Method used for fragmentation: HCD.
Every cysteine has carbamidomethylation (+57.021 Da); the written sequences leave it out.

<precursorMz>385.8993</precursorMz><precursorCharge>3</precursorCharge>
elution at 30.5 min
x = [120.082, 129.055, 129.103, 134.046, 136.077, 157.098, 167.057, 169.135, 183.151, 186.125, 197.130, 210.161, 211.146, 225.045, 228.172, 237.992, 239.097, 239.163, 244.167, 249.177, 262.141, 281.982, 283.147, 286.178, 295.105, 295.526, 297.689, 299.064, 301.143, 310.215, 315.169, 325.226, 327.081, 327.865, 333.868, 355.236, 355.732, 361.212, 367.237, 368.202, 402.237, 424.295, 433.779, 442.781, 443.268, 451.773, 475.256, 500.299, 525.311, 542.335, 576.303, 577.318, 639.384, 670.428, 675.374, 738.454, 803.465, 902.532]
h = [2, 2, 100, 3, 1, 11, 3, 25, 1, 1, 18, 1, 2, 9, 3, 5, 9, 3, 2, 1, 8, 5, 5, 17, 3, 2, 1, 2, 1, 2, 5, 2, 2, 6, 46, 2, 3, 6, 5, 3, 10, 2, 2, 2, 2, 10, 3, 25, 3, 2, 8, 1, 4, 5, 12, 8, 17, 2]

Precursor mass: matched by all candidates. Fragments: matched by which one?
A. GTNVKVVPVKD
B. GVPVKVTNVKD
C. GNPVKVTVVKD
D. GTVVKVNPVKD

The answer is B.

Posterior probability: 0.99
Peak identities: a(2) = 129.103 | y(1) = 134.046 | b(2) = 157.098 | internal VP-CO = 169.135 | internal VP = 197.130 | internal VK = 228.172 | y(2) = 262.141 | internal VTN = 315.169 | internal PVK = 325.226 | y(9)+++ = 333.868 | y(3) = 361.212 | y(7)++ = 402.237 | internal VPVK = 424.295 | internal KVTN = 443.268 | y(8)++ = 451.773 | y(4) = 475.256 | y(9)++ = 500.299 | y(5) = 576.303 | internal PVKVTN = 639.384 | y(6) = 675.374 | y(7) = 803.465 | y(8) = 902.532